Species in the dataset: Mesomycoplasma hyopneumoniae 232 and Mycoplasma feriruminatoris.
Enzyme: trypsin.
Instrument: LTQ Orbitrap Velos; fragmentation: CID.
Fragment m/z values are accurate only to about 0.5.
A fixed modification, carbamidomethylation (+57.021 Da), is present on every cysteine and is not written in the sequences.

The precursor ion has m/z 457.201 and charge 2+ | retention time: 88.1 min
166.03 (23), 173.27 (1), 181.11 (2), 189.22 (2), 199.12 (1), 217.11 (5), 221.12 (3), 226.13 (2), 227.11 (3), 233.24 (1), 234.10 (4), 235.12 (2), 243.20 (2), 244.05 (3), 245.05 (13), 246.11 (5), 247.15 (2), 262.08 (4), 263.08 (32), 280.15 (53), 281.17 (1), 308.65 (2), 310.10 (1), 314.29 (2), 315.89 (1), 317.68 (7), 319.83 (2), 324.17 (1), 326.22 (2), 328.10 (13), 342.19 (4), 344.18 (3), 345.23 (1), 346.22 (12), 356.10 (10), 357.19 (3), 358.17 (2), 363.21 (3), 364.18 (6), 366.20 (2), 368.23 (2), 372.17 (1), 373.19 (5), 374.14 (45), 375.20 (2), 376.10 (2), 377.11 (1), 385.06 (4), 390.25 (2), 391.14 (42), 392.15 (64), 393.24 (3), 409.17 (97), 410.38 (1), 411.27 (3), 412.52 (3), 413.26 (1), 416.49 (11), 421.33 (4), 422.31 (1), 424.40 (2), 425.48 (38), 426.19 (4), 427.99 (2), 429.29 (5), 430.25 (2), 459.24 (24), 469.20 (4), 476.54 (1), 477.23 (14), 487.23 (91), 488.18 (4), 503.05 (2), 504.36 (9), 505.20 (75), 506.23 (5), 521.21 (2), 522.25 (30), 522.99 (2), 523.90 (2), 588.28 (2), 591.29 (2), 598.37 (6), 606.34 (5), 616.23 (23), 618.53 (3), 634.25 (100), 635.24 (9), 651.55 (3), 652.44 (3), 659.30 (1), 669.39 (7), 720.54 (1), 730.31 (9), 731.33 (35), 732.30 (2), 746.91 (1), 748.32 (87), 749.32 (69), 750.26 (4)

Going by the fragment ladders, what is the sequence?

The precursor at m/z 457.201, charge 2+, has a neutral mass of 912.387 Da.

With water plus a proton (19.018) as the starting point, the y ladder from the C-terminus reads:
y1 166.03: +147.01 = F
y2 280.15: +114.12 = N
y3 409.17: +129.02 = E
y4 522.25: +113.08 = L/I
y5 669.39: +147.14 = F
Going from the last y ion to the whole peptide (MH+): 244.00 = tentatively D + E, or F + P, or L/I + M, or M(+15.99) + P, order unknown

b ladder, read from the N-terminal end, beginning with a proton (1.007):
b2 245.05: +244.04 = tentatively D + E, or F + P, or L/I + M, or M(+15.99) + P, order unknown
b3 392.15: +147.10 = F
b4 505.20: +113.05 = L/I
b5 634.25: +129.05 = E
b6 748.32: +114.07 = N
What remains between the final b ion and the whole peptide (MH+, less water)? 147.06 = F

Combined: (244.04 Da)FLENF. These steps give only the mass of each gap. I and L are not distinguished.

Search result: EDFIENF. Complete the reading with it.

ED accounts for the 244.04 gap (calc. 244.070).
Calculated mass 912.387 Da; observed 912.387 Da.

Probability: 0.99
Peaks accounted for: 166.03 [y(1)], 217.11 [a(2)], 227.11 [b(2)-H2O], 245.05 [b(2)], 262.08 [y(2)-H2O], 280.15 [y(2)], 364.18 [a(3)], 374.14 [b(3)-H2O], 375.20 [b(3)-H2O isotope], 392.15 [b(3)], 393.24 [b(3) isotope], 409.17 [y(3)], 477.23 [a(4)], 487.23 [b(4)-H2O], 488.18 [b(4)-H2O isotope], 505.20 [b(4)], 506.23 [b(4) isotope], 522.25 [y(4)], 616.23 [b(5)-H2O], 634.25 [b(5)], 635.24 [b(5) isotope], 669.39 [y(5)], 730.31 [b(6)-H2O], 731.33 [b(6)-NH3], 732.30 [b(6)-NH3 isotope], 748.32 [b(6)]